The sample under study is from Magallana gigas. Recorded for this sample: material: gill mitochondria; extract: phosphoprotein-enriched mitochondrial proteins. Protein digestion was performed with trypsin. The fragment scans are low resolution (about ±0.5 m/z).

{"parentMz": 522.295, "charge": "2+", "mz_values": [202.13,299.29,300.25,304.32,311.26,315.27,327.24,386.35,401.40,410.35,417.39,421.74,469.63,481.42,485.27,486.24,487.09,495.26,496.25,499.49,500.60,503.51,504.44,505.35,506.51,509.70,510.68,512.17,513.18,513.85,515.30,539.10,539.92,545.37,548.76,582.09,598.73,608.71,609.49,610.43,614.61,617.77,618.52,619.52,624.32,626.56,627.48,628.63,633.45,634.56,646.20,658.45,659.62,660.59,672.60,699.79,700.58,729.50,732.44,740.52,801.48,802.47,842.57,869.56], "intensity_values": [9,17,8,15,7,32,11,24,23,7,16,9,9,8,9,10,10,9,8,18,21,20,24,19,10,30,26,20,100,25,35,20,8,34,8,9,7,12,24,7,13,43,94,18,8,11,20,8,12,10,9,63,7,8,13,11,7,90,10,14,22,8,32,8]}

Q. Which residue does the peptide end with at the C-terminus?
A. Arginine, written R.

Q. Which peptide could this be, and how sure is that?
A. NSLALQLER (confidence 99%)

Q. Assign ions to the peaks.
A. p-18(2+) = 513.18 | y_6 = 729.50 | y_5 = 658.45 | y_4 = 545.37 | b_3 = 315.27 | y_7 = 842.57 | b_6-18 = 609.49 | b_4 = 386.35 | b_6 = 627.48 | b_5 = 499.49 | y_3 = 417.39 | y_2 = 304.32 | b_7 = 740.52 | b_2 = 202.13 | b_6 M+1 = 628.63 | b_8 = 869.56 | b_5-18 = 481.42 | y_5 M+1 = 659.62

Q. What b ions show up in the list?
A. b2, b3, b4, b5, b6, b7 and b8.

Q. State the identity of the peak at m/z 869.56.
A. The signal at m/z 869.56 is annotated b_8: the first 8 residues (NSLALQLE), charge 1+.

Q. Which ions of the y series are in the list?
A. y2, y3, y4, y5, y6 and y7.